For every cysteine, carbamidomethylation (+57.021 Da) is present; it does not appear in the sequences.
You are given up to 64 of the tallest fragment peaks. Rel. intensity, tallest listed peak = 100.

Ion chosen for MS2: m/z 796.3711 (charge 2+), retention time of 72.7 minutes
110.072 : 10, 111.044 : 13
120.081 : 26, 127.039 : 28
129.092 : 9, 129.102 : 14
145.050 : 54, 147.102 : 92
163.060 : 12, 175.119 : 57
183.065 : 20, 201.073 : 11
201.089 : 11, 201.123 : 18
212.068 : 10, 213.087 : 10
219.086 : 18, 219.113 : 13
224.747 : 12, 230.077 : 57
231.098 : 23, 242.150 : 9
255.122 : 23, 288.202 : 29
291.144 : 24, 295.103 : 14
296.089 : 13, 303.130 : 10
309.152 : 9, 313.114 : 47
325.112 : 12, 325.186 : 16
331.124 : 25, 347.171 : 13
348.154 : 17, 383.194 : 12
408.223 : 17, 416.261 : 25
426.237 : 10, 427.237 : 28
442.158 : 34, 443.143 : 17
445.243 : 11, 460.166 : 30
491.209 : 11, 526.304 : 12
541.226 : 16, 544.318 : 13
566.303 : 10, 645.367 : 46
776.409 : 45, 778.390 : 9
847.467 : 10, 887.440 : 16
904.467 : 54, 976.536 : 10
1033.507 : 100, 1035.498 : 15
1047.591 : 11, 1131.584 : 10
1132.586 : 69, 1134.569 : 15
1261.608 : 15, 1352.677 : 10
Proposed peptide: DNTEVEQMTQQIR
Estimated confidence: high, 99%
Lower-ranked matches: none in contention
Monoisotopic mass: 1590.7308 Da
Backbone bonds with an ion: 11 of 12
Source protein: Intraflagellar transport protein 74 (IFT74, Q6RCE1)
Protein positions: 358-370
Taxon: Chlamydomonas reinhardtii
What each peak is:
1033.51  y8
1132.59  y9
175.12  y1
230.08  b2
904.47  y7
313.11  b3-H2O
645.37  y5
776.41  y6
442.16  b4-H2O
460.17  b4
288.20  y2
416.26  y3
331.12  b3
231.10  internal-TE
443.14  b4-NH3
887.44  y7-NH3
541.23  b5-H2O
1261.61  y10
544.32  y4
213.09  internal-TE-H2O
212.07  b2-H2O
303.13  a3
242.15  internal-QI

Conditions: Sample: Chlamydomonas reinhardtii. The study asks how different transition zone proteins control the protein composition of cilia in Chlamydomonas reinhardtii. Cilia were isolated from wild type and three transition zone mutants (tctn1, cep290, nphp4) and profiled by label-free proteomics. Sample details: strain: 21gr (CC-1690, mt+); genotype: wild type; material: cilia. Proteolysis was carried out with trypsin. The instrument was Q Exactive HF, and the fragmentation method was HCD.